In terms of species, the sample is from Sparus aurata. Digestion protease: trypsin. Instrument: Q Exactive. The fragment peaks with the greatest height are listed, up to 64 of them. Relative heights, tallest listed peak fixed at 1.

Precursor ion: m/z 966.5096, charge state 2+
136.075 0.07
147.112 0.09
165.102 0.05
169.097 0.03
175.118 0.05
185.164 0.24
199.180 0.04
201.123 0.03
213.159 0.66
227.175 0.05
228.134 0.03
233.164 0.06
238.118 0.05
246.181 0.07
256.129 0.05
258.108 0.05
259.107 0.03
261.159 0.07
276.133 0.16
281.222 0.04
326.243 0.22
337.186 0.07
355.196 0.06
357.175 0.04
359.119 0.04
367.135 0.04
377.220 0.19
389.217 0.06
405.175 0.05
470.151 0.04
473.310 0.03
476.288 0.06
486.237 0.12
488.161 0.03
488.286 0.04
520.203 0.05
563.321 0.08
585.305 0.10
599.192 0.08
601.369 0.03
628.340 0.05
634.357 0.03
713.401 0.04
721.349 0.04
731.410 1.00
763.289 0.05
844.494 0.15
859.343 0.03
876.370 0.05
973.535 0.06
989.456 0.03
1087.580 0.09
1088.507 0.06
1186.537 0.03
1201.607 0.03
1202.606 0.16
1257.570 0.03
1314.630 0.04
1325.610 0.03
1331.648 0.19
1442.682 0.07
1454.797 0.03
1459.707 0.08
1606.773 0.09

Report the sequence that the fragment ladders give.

Precursor m/z 966.5096, charge 2+, neutral mass 1931.005 Da.

Reading from the C-terminal end, the y series starts at water plus a proton (19.018):
y1 147.112: +128.094 = K
y2 246.181: +99.069 = V
y3 377.220: +131.039 = M
y4 476.288: +99.068 = V
y5 563.321: +87.033 = S
y6 634.357: +71.036 = A
y7 731.410: +97.053 = P
y8 844.494: +113.084 = L/I
y9 973.535: +129.041 = E
y10 1087.580: +114.045 = N
y11 1202.606: +115.026 = D
y12 1331.648: +129.042 = E
y13 1459.707: +128.059 = Q
y14 1606.773: +147.066 = F
Remaining mass between the last y ion and MH+: 325.24 = an open gap

b series (read from the N-terminus; start 1.007, a proton):
b2 213.159: +212.152 = tentatively L/I + V, order unknown
b3 326.243: +113.084 = L/I
b4 473.310: +147.067 = F
b5 601.369: +128.059 = Q
b 1201.607: +600.238 = an open gap

Partial sequence: [212.152]LFQEDNELPASVMVK. L stands for leucine or isoleucine, which have the same mass.

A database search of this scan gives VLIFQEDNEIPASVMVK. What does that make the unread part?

212.152 Da is VL, whose residues add up to 212.152.
The peptide's calculated mass is 1931.007 Da.

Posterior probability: 99%
Identified fragments: y1 = 147.112; int PA = 169.097; a2 = 185.164; int LI-CO = 199.180; b2 = 213.159; int LI = 227.175; int IF-CO = 233.164; int PAS-H2O = 238.118; y2 = 246.181; int PAS = 256.129; int QE = 258.108; int IF = 261.159; int FQ = 276.133; b3 = 326.243; int PASV = 355.196; int NEI = 357.175; int EDN = 359.119; y3 = 377.220; int IFQ = 389.217; int FQE = 405.175; b4 = 473.310; y4 = 476.288; int PASVM = 486.237; int EDNE = 488.161; int FQED = 520.203; y5 = 563.321; int PASVMV = 585.305; b5 = 601.369; y6 = 634.357; y7-H2O = 713.401; y13-H2O^2+ = 721.349; y7 = 731.410; y8 = 844.494; y9 = 973.535; y10 = 1087.580; b10 = 1201.607; y11 = 1202.606; y12-NH3 = 1314.630; y12 = 1331.648; y13-NH3 = 1442.682; y13 = 1459.707; y14 = 1606.773